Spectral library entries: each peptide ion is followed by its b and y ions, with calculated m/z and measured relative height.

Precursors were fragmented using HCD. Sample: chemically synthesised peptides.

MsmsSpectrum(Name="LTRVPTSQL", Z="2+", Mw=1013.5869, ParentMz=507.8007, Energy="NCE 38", masses=[132.102, 215.139, 235.658, 260.160, 284.184, 334.708, 371.240, 442.253, 451.259, 470.309, 545.293, 567.361, 668.409, 755.441, 800.462, 883.500, 901.510], heights=[55, 11, 2, 7, 15, 10, 100, 4, 3, 75, 6, 7, 65, 46, 13, 43, 18], assignment=["y1", "b2", "b4^2+", "y2", "b5^2+", "b6^2+", "b3", "b8^2+", "y8^2+", "b4", "y5", "b5", "b6", "b7", "y7", "b8", "y8"])

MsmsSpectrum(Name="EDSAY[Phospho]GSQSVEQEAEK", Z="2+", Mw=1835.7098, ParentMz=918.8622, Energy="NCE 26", masses=[147.113, 245.077, 276.155, 332.109, 347.193, 403.146, 476.235, 604.294, 646.176, 703.197, 717.793, 733.336, 753.311, 790.229, 796.827, 832.405, 919.437, 1005.320, 1047.495, 1104.388, 1134.527, 1191.549, 1233.431, 1434.578, 1505.616, 1592.648], heights=[10, 4, 9, 7, 21, 9, 22, 22, 22, 4, 10, 61, 15, 5, 31, 21, 74, 2, 23, 5, 25, 100, 4, 35, 5, 1], assignment=["y1", "b2", "y2", "b3", "y3", "b4", "y4", "y5", "b5", "b6", "y12^2+", "y6", "y13^2+", "b7", "y14^2+", "y7", "y8", "b9", "y9", "b10", "y10", "y11", "b11", "y12", "y13", "y14"])

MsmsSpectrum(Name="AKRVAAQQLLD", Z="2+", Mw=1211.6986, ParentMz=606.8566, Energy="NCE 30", masses=[134.045, 200.139, 247.129, 356.240, 360.213, 363.224, 427.254, 455.309, 483.796, 488.271, 526.346, 540.338, 597.383, 725.442, 758.404, 853.500, 966.584], heights=[5, 2, 21, 5, 3, 6, 50, 3, 100, 2, 30, 37, 7, 16, 13, 31, 23], assignment=["y1", "b2", "y2", "b3", "y3", "b7^2+", "b8^2+", "b4", "b9^2+", "y4", "b5", "b10^2+", "b6", "b7", "y7", "b8", "b9"])